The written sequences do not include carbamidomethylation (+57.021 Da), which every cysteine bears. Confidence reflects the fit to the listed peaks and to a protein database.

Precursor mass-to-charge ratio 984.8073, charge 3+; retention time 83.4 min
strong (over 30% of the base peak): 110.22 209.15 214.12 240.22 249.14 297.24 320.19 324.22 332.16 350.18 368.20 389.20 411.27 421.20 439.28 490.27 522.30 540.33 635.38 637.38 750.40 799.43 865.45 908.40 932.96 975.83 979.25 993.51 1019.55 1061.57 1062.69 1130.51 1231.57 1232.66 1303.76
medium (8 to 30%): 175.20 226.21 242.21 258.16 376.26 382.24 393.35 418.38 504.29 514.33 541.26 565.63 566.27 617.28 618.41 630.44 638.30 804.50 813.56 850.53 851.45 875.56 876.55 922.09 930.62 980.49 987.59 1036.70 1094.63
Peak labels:
175.20: y1
376.26: y3
490.27: y4
637.38: y5
750.40: y6
865.45: y7
993.51: y8
1130.51: y9
930.62: y15²⁺
1036.70: y17²⁺
908.40: y23³⁺
368.20: b3
439.28: b4
540.33: b5
813.56: y13-H2O²⁺
350.18: b3-H2O
421.20: b4-H2O
522.30: b5-H2O
635.38: b6-H2O
110.22: Imm-H
Top candidate: ETHATLLDVLSEQQEQHQDLFNSNR, probability 99%
Formula: C124H194N38O46
Precursor error: -0.3 ppm
Explained intensity: 41%
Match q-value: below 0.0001
Neutral mass: 2951.400 Da

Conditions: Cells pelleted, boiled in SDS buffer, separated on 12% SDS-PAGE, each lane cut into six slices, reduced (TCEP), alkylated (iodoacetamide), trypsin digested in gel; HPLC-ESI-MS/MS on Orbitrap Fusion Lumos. Sample details: organism: Salmonella enterica serovar Typhimurium; material: cells; medium: M9CA medium with glucose. Proteins were digested with trypsin. Mass spectrometer: Orbitrap Fusion Lumos. Fragments were measured at unit resolution, so match them within 0.5 m/z.